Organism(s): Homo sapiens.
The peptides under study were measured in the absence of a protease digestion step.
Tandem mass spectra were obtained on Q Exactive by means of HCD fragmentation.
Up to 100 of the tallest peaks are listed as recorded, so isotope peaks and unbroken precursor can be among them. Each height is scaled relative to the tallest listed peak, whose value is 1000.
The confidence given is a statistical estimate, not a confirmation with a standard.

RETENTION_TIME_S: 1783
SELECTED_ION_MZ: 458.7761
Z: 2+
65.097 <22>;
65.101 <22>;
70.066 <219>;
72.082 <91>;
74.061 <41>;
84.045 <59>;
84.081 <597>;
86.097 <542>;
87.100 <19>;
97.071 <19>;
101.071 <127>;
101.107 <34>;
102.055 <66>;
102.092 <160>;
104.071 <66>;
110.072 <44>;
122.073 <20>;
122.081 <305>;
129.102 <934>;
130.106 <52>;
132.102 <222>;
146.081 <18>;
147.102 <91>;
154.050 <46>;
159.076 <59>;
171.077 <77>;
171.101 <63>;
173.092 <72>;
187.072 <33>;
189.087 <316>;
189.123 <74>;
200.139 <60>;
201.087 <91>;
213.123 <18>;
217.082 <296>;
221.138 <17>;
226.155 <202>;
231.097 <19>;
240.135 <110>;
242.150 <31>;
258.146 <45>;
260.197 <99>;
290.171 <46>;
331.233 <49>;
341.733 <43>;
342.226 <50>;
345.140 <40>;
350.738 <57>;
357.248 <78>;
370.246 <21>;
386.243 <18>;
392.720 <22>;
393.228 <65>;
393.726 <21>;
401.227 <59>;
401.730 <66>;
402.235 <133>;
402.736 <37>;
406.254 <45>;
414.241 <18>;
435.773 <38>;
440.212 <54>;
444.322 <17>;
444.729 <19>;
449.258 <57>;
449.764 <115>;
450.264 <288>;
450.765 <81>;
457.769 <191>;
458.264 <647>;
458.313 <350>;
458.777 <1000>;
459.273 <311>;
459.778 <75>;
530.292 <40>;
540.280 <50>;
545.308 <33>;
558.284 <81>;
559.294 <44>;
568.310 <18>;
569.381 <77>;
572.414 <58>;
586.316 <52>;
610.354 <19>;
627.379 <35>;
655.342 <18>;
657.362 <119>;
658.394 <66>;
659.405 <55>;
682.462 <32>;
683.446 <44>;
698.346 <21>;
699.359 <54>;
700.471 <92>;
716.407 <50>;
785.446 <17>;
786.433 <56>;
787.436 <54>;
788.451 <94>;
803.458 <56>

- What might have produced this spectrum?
  SEQKIAKL
Assignment confidence: 0.99

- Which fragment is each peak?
  - y1+, 132.102
- y2+, 260.197
- y3+, 331.233
- y4+, 444.322
- y5+, 572.414
- y6+, 700.471
- y6++, 350.738
- b2+, 217.082
- b3+, 345.140
- b5+, 586.316
- b6+, 657.362
- b7+, 785.446
- b7++, 393.228
- y6-NH3+, 683.446
- y6-NH3++, 342.226
- y7-H2O++, 406.254
- b5-H2O+, 568.310
- a2+, 189.087
- prec-NH3++, 450.264
- prec++, 458.777
- int(QKI), 370.246
- immonium E-H2O, 84.045
- immonium K-NH3, 84.081
- immonium L/I, 86.097
- immonium Q, 101.071
- immonium K, 101.107
- immonium E, 102.055
- immonium L/I iso1, 87.100
- b7++ iso1, 393.726
- prec-NH3++ iso1, 450.765